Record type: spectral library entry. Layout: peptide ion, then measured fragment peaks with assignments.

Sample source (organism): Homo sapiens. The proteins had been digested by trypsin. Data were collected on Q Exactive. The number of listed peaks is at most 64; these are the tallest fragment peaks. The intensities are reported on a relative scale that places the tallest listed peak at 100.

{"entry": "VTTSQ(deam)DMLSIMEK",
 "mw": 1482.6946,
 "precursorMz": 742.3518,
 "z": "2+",
 "masses": [120.081, 128.107, 147.113, 173.128, 183.113, 201.123, 210.025, 211.009, 233.165, 240.112, 244.166, 258.145, 261.160, 276.157, 284.161, 299.062, 300.119, 339.166, 359.027, 407.196, 429.180, 450.221, 490.265, 501.777, 502.278, 520.281, 542.291, 558.221, 564.293, 589.322, 607.312, 615.268, 629.227, 645.247, 671.302, 674.810, 680.366, 702.404, 720.396, 746.303, 758.338, 808.427, 811.336, 841.511, 851.438, 855.434, 859.393, 900.518, 905.487, 958.520, 966.464, 1002.540, 1003.545, 1066.539, 1077.499, 1095.507, 1146.601, 1153.542, 1168.670, 1182.542, 1224.585, 1265.581, 1283.586, 1384.627],
 "heights": [3, 2, 2, 5, 3, 5, 6, 5, 6, 3, 2, 3, 4, 3, 3, 3, 2, 2, 2, 14, 3, 2, 2, 2, 4, 11, 3, 4, 3, 2, 34, 4, 2, 3, 2, 13, 2, 2, 22, 8, 2, 2, 3, 3, 38, 2, 2, 16, 3, 8, 69, 7, 17, 3, 6, 61, 9, 11, 4, 92, 29, 4, 100, 12],
 "ion": ["", "", "y1", "a2", "b2-H2O", "b2", "", "", "", "", "", "y2-H2O", "", "y2", "b3-H2O", "", "", "", "", "y3", "", "", "", "", "", "y4", "", "", "", "", "y5", "b6-H2O", "", "", "", "", "", "", "y6", "b7-H2O", "", "", "", "", "y7", "", "b8-H2O", "", "", "", "y8", "", "", "", "", "y9", "", "", "", "y10", "", "y11-H2O", "y11", "y12"]}
Certainty: 0.99

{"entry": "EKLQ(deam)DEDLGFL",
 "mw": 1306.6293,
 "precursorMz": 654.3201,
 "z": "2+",
 "masses": [120.081, 129.102, 132.102, 177.102, 185.165, 205.097, 210.025, 211.010, 240.134, 245.076, 258.145, 260.198, 269.016, 279.171, 284.173, 297.157, 315.167, 353.221, 358.162, 360.103, 371.230, 410.241, 428.252, 471.138, 480.278, 482.264, 489.150, 500.276, 508.272, 530.211, 579.276, 584.223, 597.295, 602.238, 615.302, 636.315, 637.360, 641.243, 715.320, 724.419, 726.334, 744.343, 767.396, 769.339, 772.347, 801.375, 811.440, 823.353, 841.357, 859.370, 880.362, 898.388, 916.395, 961.430, 972.446, 981.537, 983.465, 993.454, 1001.482, 1011.467, 1029.475, 1096.567, 1158.527, 1176.548],
 "heights": [36, 3, 7, 9, 3, 6, 6, 2, 6, 4, 4, 2, 2, 18, 5, 4, 4, 5, 2, 8, 8, 3, 5, 4, 3, 8, 3, 4, 6, 7, 3, 4, 13, 13, 10, 5, 6, 3, 4, 6, 15, 9, 6, 5, 7, 5, 4, 5, 48, 71, 5, 10, 11, 9, 6, 9, 5, 20, 9, 61, 100, 9, 11, 15],
 "ion": ["Imm-F", "", "y1", "internal GF-CO", "", "internal GF", "", "", "b2-H2O", "internal Q(deam)D", "b2", "", "", "y2", "", "", "", "b3-H2O", "internal LQ(deam)D", "internal DED", "b3", "", "", "", "", "b4-H2O", "internal Q(deam)DED", "b4", "", "", "", "", "b5-H2O", "", "b5", "", "", "", "", "", "b6-H2O", "b6", "", "", "", "", "", "", "b7-H2O", "b7", "", "", "", "", "b8", "", "", "", "a9", "b9-H2O", "b9", "", "b10-H2O", "b10"]}
Certainty: 0.99